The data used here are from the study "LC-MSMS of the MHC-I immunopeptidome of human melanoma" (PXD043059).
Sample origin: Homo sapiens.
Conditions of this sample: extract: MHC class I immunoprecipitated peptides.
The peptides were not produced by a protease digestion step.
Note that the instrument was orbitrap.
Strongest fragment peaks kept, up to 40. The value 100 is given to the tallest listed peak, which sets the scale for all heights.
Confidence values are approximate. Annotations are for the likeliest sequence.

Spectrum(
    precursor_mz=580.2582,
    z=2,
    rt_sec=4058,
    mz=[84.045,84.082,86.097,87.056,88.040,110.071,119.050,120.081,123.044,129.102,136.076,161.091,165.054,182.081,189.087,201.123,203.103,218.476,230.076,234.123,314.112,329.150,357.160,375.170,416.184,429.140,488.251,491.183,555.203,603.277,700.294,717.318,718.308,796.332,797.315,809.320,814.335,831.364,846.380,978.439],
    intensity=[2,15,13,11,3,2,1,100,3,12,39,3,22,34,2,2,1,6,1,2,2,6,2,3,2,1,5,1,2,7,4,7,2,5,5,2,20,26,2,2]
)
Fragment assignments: 182.081 is y1 +Y | 329.150 is y2 +F | 375.170 is b3 +KMD | 488.251 is b4 +L | 603.277 is b5 +D | 717.318 is b6 +N | 831.364 is b7 +N | 416.184 is b7^2 | 978.439 is b8 +F | 357.160 is b3-18 | 700.294 is b6-17 | 814.335 is b7-17 | 230.076 is internal DN | 491.183 is internal DNNF | 84.082 is immonium K-17 | 86.097 is immonium L/I | 87.056 is immonium N | 88.040 is immonium D | 120.081 is immonium F | 136.076 is immonium Y
Peptide candidates:
1. KMDLDNNFY (prob. 99%)
Elemental formula: C51H74N12O17S
Error: +0.2 ppm
Intensity explained: 80%
Backbone bonds with an ion: 6 of 8
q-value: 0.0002
Species: Homo sapiens
Order not fixed by the main ion series: K1-D3